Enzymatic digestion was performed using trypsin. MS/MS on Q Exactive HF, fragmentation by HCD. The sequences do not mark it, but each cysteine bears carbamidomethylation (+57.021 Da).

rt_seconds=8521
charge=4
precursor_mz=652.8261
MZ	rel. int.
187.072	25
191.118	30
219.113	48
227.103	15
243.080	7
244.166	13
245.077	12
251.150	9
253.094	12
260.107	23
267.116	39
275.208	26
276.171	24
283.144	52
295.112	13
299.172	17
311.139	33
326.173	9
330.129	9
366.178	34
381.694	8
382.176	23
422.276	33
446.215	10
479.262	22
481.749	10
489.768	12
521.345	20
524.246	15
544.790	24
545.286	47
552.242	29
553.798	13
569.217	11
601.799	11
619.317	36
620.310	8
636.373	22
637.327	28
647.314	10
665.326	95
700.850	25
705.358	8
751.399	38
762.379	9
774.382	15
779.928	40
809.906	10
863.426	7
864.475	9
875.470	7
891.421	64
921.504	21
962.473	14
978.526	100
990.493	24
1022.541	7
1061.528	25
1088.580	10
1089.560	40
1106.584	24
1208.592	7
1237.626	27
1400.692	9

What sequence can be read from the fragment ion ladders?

The neutral mass of the precursor (m/z 652.8261, 4+) is 2607.275 Da.

y series read C-terminus first; origin at water plus a proton (19.018):
y2 275.208: +256.190 = perhaps K + K
y3 422.276: +147.068 = F
y4 521.345: +99.069 = V
y5 636.373: +115.028 = D
y6 751.399: +115.026 = D
y7 864.475: +113.076 = L/I
y8 921.504: +57.029 = G
y9 978.526: +57.022 = G
y10 1106.584: +128.058 = Q
y11 1237.626: +131.042 = M
y12 1400.692: +163.066 = Y
Remainder from the last y ion to MH+: 1207.59 = unidentified residues

In the b series, reading runs from the N-terminus and begins at a proton (1.007):
b ion 187.072: +186.065 = tentatively W, or A + D, or E + G, order unknown
b ion 552.242: +365.170 = unidentified residues
b ion 665.326: +113.084 = L/I
b ion 762.379: +97.053 = P
b ion 891.421: +129.042 = E
b ion 990.493: +99.072 = V
b ion 1061.528: +71.035 = A
b ion 1208.592: +147.064 = F

Partial sequence: <186.065><365.170>LPEVAFYMQGGLDDVF<256.190>. Leu and Ile weigh the same, so both are written L.

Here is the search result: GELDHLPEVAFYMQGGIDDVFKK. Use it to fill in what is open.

186.065 Da is GE, whose residues add up to 186.064.
365.170 Da is LDH, whose residues add up to 365.170.
256.190 Da is KK, whose residues add up to 256.190.
Its calculated mass is 2607.268 Da, and the precursor gives 2607.275.

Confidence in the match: very high
What each peak is: 187.072 (b2+), 191.118 (AF-CO internal), 219.113 (AF internal), 227.103 (PE internal), 251.150 (HL internal), 253.094 (DH internal), 260.107 (MQ internal), 267.116 (YM-CO internal), 275.208 (y2+), 276.171 (FK internal), 283.144 (FY-CO internal), 295.112 (YM internal), 311.139 (FY internal), 326.173 (PEV internal), 330.129 (DDV internal), 366.178 (LDH internal), 381.694 (b7++), 382.176 (AFY internal), 422.276 (y3+), 446.215 (b8++), 479.262 (LDHL internal), 489.768 (y9++), 521.345 (y4+), 524.246 (a5+), 544.790 (y10-H2O++), 545.286 (y10-NH3++), 552.242 (b5+), 553.798 (y10++), 619.317 (y11++), 636.373 (y5+), 637.327 (a6+), 647.314 (b6-H2O+), 665.326 (b6+), 700.850 (y12++), 751.399 (y6+), 762.379 (b7+), 774.382 (y13++), 809.906 (y14++), 863.426 (a8+), 864.475 (y7+), 891.421 (b8+), 921.504 (y8+), 978.526 (y9+), 990.493 (b9+), 1061.528 (b10+), 1088.580 (y10-H2O+), 1089.560 (y10-NH3+), 1106.584 (y10+), 1208.592 (b11+), 1237.626 (y11+), 1400.692 (y12+)